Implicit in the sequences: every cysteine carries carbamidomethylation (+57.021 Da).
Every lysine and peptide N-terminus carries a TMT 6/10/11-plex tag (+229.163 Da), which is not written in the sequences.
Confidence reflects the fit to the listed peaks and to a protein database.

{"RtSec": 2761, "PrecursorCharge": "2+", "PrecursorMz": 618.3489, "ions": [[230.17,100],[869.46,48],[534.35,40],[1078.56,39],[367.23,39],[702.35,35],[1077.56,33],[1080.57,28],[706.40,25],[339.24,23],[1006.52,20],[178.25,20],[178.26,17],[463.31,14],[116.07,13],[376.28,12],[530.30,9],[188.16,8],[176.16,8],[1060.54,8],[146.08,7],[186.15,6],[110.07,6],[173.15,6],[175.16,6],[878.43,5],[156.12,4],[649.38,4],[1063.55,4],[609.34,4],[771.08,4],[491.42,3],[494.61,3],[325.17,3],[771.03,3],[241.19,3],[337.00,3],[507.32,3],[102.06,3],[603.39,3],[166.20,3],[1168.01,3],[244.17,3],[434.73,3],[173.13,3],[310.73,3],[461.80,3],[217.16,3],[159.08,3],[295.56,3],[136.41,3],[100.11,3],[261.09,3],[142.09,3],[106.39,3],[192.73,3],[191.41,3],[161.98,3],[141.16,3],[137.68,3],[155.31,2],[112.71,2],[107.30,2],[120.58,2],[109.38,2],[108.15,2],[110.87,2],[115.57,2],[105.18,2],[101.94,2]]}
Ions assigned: 376.28 is y1 +K | 463.31 is y2 +S | 534.35 is y3 +A | 649.38 is y4 +D | 706.40 is y5 +G | 869.46 is y6 +Y | 367.23 is b1 +H | 530.30 is b2 +Y | 702.35 is b4 +GD | 339.24 is a1 | 609.34 is precursor-H2O²⁺ | 110.07 is imm H | 230.17 is whole tag
Best hit: HYGDASK, near certain, 99%
Backbone bonds with an ion: 6 of 6; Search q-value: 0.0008; Precursor neutral mass: 1234.683 Da; Order not shown by the fragments: none

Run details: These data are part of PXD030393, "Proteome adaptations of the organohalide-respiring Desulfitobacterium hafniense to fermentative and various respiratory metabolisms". The sample originates from Desulfitobacterium hafniense DCB-2. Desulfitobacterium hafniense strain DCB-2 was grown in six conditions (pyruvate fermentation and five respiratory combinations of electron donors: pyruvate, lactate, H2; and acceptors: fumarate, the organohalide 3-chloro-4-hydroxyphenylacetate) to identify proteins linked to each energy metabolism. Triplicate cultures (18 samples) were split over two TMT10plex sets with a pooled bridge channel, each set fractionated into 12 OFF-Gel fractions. Sample details: strain: DCB-2; material: cells; extract: OFF-Gel peptide fraction; fraction: 09. The proteins had been digested by trypsin. Mass spectrometer Orbitrap Fusion Lumos, fragmentation HCD.